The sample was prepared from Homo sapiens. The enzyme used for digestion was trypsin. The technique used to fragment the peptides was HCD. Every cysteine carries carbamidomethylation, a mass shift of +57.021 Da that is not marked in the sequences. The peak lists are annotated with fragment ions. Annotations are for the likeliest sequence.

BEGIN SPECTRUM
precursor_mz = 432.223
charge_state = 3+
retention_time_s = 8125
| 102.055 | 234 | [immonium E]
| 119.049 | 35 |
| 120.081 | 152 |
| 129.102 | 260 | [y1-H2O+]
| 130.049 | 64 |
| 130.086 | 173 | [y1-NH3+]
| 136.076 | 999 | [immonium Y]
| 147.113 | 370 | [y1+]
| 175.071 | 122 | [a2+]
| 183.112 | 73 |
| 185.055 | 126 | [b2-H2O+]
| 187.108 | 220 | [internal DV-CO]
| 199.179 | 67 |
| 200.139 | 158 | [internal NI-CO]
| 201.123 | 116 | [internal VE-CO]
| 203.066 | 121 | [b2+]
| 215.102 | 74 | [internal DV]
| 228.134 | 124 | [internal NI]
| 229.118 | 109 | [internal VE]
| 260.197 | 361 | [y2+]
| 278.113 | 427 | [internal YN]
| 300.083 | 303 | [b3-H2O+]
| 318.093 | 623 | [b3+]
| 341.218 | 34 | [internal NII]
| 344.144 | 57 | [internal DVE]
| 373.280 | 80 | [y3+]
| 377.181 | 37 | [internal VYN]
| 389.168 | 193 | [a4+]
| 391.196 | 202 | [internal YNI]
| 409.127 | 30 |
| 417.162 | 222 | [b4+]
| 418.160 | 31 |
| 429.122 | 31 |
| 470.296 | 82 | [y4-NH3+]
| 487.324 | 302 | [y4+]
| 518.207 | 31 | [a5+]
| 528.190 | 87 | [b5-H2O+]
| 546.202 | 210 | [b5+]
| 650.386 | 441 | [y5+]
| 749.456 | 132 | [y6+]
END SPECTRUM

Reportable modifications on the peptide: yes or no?
Modifications to report: none.

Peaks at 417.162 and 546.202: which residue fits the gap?
Difference 129.040, in line with glutamate (E) (residue mass 129.043).

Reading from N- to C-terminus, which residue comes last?
K, that is, lysine.

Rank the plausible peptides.
DSDVEVYNIIK
Probability: 0.99
Other possibilities: none close